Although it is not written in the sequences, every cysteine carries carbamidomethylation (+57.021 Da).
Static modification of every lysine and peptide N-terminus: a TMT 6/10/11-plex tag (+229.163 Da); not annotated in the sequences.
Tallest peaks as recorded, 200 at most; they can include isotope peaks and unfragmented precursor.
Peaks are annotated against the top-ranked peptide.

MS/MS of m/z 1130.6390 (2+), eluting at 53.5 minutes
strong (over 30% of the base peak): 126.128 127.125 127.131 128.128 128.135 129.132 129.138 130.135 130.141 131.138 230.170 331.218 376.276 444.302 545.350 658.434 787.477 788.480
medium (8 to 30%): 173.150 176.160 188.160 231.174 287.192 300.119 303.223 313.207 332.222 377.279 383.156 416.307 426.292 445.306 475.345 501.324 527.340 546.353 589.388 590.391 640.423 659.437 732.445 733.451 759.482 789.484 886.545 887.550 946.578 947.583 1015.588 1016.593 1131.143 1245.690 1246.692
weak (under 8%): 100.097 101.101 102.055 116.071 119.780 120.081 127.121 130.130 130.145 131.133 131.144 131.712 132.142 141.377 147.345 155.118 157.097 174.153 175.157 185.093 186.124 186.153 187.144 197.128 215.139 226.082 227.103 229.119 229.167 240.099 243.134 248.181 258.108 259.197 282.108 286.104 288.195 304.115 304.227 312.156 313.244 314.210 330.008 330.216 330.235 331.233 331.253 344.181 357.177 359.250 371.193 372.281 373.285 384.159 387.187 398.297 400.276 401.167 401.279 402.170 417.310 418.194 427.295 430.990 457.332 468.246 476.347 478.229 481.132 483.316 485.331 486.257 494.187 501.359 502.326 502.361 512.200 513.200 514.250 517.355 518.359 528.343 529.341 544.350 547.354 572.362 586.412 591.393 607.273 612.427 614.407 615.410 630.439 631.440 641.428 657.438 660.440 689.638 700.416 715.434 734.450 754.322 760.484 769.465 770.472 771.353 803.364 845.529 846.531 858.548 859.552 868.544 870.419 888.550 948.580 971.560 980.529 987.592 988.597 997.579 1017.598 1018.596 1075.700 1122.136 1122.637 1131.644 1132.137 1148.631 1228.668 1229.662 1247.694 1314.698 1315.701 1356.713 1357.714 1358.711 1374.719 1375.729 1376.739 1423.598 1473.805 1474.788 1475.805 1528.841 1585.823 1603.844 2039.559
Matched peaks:
ion	m/z
imm(E)	102.055
tag reporter	126.128
tag reporter	127.121
tag reporter	127.125
tag reporter	127.131
tag reporter	128.128
tag reporter	128.135
tag reporter	129.132
tag reporter	129.138
tag reporter	130.130
tag reporter	130.135
tag reporter	130.141
tag reporter	130.145
tag reporter	131.133
tag reporter	131.138
tag reporter	131.144
tag reporter+i	132.142
internal PS-CO	157.097
internal PS	185.093
internal IT-CO	187.144
internal IT-H2O	197.128
internal IT	215.139
internal EP	227.103
internal EV	229.119
intact tag	230.170
intact tag+i	231.174
internal E(me)N-H2O	240.099
internal LE	243.134
internal E(me)N	258.108
internal PSD-H2O	282.108
internal SDT-H2O	286.104
internal PSD	300.119
a1	303.223
internal SDT	304.115
a1+i	304.227
b1	331.218
b1+i	332.222
internal TLE	344.181
internal E(me)NV	357.177
y1-NH3	359.250
internal IE(me)N	371.193
y1	376.276
y1+i	377.279
internal PSDT	401.167
internal PSDT+i	402.170
a2	416.307
a2+i	417.310
b2-H2O	426.292
b2-H2O+i	427.295
b2	444.302
b2+i	445.306
y2-H2O	457.332
y2	475.345
y2+i	476.347
internal PSDTI	514.250
a3	517.355
a3+i	518.359
b3-H2O	527.340
b3-H2O+i	528.343
b3	545.350
b3+i	546.353
b3+2i	547.354
y3-NH3	572.362
y3	589.388
y3+i	590.391
y3+2i	591.393
a4	630.439
a4+i	631.440
b4-H2O	640.423
b4-H2O+i	641.428
b4	658.434
b4+i	659.437
b4+2i	660.440
y4	732.445
y4+i	733.451
y4+2i	734.450
a5	759.482
a5+i	760.484
b5-H2O	769.465
b5-H2O+i	770.472
b5	787.477
b5+i	788.480
b5+2i	789.484
y5	845.529
y5+i	846.531
a6	858.548
a6+i	859.552
b6	886.545
b6+i	887.550
b6+2i	888.550
y6	946.578
y6+i	947.583
y6+2i	948.580
a7	987.592
a7+i	988.597
b7-H2O	997.579
b7	1015.588
b7+i	1016.593
b7+2i	1017.598
b7+3i	1018.596
y8	1148.631
y9-NH3	1228.668
y9-NH3+i	1229.662
y9	1245.690
y9+i	1246.692
y9+2i	1247.694
b10	1314.698
b10+i	1315.701
y10-H2O	1356.713
y10-H2O+i	1357.714
y10-H2O+2i	1358.711
y11	1473.805
b12	1528.841
y12-NH3	1585.823
Peptide: TITLEVEPSDTIE(me)NVK
Estimated confidence: 0.90
Alternatives: none close
Precursor error: +0.8 ppm | Explained intensity: 86% | Cleavages seen: 14 of 15 | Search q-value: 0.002 | Neutral mass: 2259.263 Da | Residues the ladder does not order: S9-D10

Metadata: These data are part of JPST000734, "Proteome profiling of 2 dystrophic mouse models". The material is from Mus musculus. Conditions of this sample: strain: C57BL/6 background; material: tibialis anterior muscle; health: mixed: healthy and Duchenne muscular dystrophy models; time: 80 weeks of age; multiplexed genotypes: wild type, mdx, mdx52 (3 mice each); fraction: IEF fraction 30. Digestion protease: trypsin. Mass spectrometer Q Exactive, fragmentation HCD.